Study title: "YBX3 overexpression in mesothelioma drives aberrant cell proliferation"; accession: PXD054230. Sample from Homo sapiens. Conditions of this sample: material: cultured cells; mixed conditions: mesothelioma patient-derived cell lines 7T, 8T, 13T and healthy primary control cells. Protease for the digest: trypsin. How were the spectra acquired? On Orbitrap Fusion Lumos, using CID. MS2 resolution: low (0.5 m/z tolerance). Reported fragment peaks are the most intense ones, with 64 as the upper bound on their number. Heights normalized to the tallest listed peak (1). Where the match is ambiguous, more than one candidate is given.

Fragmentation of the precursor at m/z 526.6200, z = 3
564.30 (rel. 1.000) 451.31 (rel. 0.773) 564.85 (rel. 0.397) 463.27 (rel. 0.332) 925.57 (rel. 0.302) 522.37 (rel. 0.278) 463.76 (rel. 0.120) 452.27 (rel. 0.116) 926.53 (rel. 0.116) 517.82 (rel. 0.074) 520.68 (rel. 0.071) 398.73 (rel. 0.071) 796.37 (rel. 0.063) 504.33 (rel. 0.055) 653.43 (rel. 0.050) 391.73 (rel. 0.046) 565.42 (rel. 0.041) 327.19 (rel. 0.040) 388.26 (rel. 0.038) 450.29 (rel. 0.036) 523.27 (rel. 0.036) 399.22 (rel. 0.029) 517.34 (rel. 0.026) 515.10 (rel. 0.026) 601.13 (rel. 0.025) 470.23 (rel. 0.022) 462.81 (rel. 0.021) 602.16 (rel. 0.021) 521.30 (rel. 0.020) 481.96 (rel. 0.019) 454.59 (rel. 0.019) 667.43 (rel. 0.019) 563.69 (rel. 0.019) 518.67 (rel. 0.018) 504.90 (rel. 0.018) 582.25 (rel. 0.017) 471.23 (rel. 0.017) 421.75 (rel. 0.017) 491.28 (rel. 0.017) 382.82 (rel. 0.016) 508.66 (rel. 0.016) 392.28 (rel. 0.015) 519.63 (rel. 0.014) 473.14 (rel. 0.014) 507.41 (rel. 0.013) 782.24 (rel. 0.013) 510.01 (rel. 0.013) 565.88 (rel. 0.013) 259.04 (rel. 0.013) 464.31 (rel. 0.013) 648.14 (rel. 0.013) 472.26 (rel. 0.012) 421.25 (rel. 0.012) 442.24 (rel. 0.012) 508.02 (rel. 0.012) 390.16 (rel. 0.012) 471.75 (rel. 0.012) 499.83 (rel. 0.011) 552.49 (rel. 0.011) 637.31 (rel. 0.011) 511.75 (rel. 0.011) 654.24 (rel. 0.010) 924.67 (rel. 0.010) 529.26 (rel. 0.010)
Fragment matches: 327.19 [y3 2+], 391.73 [y4 2+], 398.73 [b4 2+], 451.31 [y1], 452.27 [y1 isotope], 463.27 [b5 2+], 522.37 [y2], 523.27 [y2 isotope], 564.30 [b7 2+], 653.43 [y3], 654.24 [y3 isotope], 796.37 [b4], 925.57 [b5], 926.53 [b5 isotope]
Rank 1: [TMTpro]-AQYEEMAK[TMTpro] [secure, 99%]
Molecular formula: C57[13C]14H114N12[15N]4O21S; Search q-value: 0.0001; From protein: Keratin, type II cytoskeletal 7 (KRT7, P08729); Protein positions: 266-273; Neutral mass: 1576.838 Da; Order not shown by the fragments: A1-E4